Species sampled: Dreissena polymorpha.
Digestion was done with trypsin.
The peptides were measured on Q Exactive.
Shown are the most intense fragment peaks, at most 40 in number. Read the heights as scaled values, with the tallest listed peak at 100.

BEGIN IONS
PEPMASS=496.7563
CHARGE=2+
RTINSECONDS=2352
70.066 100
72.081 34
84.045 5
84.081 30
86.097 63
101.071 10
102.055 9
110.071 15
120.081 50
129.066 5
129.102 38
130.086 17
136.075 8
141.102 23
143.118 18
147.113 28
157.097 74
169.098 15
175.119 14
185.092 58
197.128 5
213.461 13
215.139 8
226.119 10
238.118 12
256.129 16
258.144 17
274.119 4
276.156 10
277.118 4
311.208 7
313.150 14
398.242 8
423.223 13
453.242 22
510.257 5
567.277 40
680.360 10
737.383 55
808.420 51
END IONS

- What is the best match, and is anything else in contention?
  1. SPAGIGSFEK: 0.99

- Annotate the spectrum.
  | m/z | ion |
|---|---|
| 70.066 | immonium P |
| 157.097 | a_2 |
| 86.097 | immonium L/I |
| 185.092 | b_2 |
| 737.383 | y_7 |
| 808.420 | y_8 |
| 120.081 | immonium F |
| 567.277 | y_5 |
| 129.102 | y_1-18 |
| 84.081 | immonium K-17 |
| 147.113 | y_1 |
| 141.102 | int PA-28 |
| 453.242 | y_9(2+) |
| 258.144 | y_2-18 |
| 130.086 | y_1-17 |
| 256.129 | b_3 |
| 169.098 | int PA |
| 313.150 | b_4 |
| 423.223 | y_3 |
| 238.118 | b_3-18 |
| 226.119 | int PAG |
| 680.360 | y_6 |
| 276.156 | y_2 |
| 101.071 | int AG-28 |
| 102.055 | immonium E |
| 510.257 | y_4 |
| 129.066 | int AG |
| 84.045 | immonium E-18 |
| 277.118 | int FE |

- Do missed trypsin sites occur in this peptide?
  None.

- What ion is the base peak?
  For m/z 70.066, the assignment is immonium P: the immonium ion of proline.

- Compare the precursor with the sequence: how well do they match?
  The calculated m/z is 496.7560, so the error is +0.6 ppm.